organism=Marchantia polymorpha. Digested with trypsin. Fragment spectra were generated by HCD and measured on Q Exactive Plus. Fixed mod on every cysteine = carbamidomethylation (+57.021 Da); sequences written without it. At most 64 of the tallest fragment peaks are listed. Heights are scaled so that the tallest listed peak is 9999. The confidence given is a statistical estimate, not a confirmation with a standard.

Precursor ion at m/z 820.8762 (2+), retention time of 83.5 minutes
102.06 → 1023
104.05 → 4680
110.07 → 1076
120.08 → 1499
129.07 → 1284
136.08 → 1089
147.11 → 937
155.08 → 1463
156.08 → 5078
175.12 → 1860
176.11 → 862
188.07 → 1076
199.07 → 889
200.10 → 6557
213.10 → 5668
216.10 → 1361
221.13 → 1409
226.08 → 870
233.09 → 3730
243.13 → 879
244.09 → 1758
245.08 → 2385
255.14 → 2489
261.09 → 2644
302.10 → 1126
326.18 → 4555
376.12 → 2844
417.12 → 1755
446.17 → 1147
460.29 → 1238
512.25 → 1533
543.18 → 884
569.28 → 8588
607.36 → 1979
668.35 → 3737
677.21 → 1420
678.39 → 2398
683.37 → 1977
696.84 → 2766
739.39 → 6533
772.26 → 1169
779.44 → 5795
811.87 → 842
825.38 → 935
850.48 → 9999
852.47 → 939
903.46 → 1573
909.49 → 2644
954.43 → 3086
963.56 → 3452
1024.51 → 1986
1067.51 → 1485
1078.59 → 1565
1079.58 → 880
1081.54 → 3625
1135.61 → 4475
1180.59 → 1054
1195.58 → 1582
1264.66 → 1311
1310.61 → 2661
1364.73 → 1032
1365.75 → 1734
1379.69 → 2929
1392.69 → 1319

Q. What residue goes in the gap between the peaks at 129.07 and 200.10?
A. The interval measures 71.03 and matches alanine (A), residue mass 71.04.

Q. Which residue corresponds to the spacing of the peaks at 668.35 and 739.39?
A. The gap comes to 71.04. The residue that fits is alanine (A), residue mass 71.04.

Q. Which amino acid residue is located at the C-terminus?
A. That is histidine (H).

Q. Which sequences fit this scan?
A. AGAMDNGDGIAVGWLGH
Est. probability: 0.99
Alternatives: nothing close

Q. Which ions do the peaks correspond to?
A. 156.08 -> y1; 213.10 -> y2; 326.18 -> y3; 512.25 -> y4; 569.28 -> y5; 668.35 -> y6; 739.39 -> y7; 852.47 -> y8; 909.49 -> y9; 1024.51 -> y10; 1081.54 -> y11; 1195.58 -> y12; 1310.61 -> y13; 129.07 -> b2; 200.10 -> b3; 446.17 -> b5; 543.18 -> b6-NH3; 772.26 -> b9-NH3; 811.87 -> precursor-H2O^2; 104.05 -> imm(M); 110.07 -> imm(H)